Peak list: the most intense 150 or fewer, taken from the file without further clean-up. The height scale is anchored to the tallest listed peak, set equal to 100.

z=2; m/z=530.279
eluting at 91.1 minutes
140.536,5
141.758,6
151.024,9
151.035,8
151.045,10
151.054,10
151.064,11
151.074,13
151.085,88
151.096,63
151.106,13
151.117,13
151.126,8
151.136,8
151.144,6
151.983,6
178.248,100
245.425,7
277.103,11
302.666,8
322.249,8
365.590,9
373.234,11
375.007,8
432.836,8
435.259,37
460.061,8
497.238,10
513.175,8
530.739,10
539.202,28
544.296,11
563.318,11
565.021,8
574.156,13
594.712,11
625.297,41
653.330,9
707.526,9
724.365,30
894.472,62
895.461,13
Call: LYGYQVGLF
Conf.: 0.99
Monoisotopic mass: 1058.5437 Da
Share of listed intensity explained: 25%
Bonds covered: 4 of 8
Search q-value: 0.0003
From protein: Serine beta-lactamase-like protein LACTB, mitochondrial (LACTB, P83111)
Residues: 415-423
Organism: Homo sapiens
Fragment ions: 435.259 [y(4)]; 497.238 [b(4)]; 563.318 [y(5)]; 625.297 [b(5)]; 724.365 [b(6)]; 894.472 [b(8)]

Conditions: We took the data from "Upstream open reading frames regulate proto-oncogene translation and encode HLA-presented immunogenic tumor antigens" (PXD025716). Taxon: Homo sapiens. The sample: material: CD34-enriched hematopoietic progenitor cells from mobilized blood; clinical group: benign (no hematological malignancy); extract: HLA class I peptides (W6/32 immunoaffinity); method: nano-LC-MS/MS, Orbitrap Fusion Lumos, CID, positive. Was there a digestion step? No, the peptides were measured without protease treatment. These are CID spectra.